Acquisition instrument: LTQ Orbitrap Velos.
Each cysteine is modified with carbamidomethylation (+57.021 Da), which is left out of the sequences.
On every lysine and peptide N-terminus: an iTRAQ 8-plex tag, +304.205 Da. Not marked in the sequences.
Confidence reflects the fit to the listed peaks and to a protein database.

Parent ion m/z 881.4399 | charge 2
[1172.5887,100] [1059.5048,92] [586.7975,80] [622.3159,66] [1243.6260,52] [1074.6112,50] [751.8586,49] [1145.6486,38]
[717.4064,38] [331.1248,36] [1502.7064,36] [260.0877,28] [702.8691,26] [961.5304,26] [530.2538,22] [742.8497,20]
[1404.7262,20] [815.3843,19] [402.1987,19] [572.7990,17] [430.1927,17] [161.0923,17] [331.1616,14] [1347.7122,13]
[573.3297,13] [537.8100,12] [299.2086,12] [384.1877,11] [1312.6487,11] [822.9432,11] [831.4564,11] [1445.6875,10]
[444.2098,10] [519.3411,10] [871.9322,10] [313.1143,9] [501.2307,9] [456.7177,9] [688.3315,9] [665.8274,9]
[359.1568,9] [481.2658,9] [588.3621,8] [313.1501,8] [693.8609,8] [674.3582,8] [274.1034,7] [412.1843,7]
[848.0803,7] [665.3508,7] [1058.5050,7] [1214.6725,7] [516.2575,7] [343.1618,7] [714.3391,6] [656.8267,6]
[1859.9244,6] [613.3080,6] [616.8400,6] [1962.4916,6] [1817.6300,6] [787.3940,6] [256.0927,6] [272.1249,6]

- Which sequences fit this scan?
  TLS[Phospho]EPFIASDGVAA (prob. 95%)

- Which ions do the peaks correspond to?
  y2 at 161.0923; b2 at 519.3411; b4 at 815.3843; b6 at 1059.5048; b7 at 1172.5887; b8 at 1243.6260; b10 at 1445.6875; b11 at 1502.7064; y6-H2O at 501.2307; y11-H2O at 1058.5050; b3-H3PO4 at 588.3621; b4-H3PO4 at 717.4064; b6-H3PO4 at 961.5304; b7-H3PO4 at 1074.6112; b8-H3PO4 at 1145.6486; b9-H2O at 1312.6487; b10-H3PO4 at 1347.7122; b11-H3PO4 at 1404.7262; a4 at 787.3940; internal-ASD-H2O at 256.0927; internal-SDG at 260.0877; internal-DGV at 272.1249; internal-ASD at 274.1034; internal-ASDG at 331.1248; internal-DGVA at 343.1618; internal-SDGV at 359.1568

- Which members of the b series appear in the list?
  b2, b4, b6, b7, b8, b10 and b11.

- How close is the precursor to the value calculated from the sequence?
  Calculated m/z 881.4343 implies an error of +6.4 ppm.

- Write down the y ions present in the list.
  y2.

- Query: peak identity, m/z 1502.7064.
  You are looking at b11 at m/z 1502.7064, which corresponds to the first 11 residues (TLSEPFIASDG), charge 1+.